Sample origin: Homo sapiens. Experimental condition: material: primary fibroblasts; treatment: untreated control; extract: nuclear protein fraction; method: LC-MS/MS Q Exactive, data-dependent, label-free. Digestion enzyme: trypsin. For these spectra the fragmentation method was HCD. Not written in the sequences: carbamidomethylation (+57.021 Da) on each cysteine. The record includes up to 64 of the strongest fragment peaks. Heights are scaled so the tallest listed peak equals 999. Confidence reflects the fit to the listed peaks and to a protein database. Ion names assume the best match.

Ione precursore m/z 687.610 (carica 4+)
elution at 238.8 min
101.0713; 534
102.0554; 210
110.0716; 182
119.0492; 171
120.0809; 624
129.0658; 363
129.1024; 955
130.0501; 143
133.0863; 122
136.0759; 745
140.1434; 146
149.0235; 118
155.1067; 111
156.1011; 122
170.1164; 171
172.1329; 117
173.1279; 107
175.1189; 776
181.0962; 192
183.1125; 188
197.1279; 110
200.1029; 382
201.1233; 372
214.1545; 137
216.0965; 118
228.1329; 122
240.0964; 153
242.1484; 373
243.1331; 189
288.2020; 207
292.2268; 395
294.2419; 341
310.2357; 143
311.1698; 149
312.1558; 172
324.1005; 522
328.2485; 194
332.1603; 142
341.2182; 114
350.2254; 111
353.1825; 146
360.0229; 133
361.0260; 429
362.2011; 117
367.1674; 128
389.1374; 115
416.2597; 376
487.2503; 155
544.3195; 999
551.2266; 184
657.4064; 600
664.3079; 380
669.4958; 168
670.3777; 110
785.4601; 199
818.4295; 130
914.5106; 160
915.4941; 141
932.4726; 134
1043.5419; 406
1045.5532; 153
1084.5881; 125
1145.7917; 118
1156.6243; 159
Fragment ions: 175.1189 y1; 288.2020 y2; 416.2597 y3; 544.3195 y4; 657.4064 y5; 785.4601 y6; 914.5106 y7; 1043.5419 y8; 1156.6243 y9; 324.1005 b2; 551.2266 b4; 664.3079 b5; 341.2182 int VQL; 101.0713 Q immonium; 102.0554 E immonium; 136.0759 Y immonium
Ranked matches: {"YCVQLSQIQAQISALEEQLQQIR at M+1": "85%", "none of these": "15%"}
PTMs: only the fixed ones
Chemical formula: C118H196N34O39S
Theoretical neutral mass: 2745.4120 Da
Bond coverage: 12 of 22
Stretches of unproven order: Y1-C2, V3-Q4, S6-A14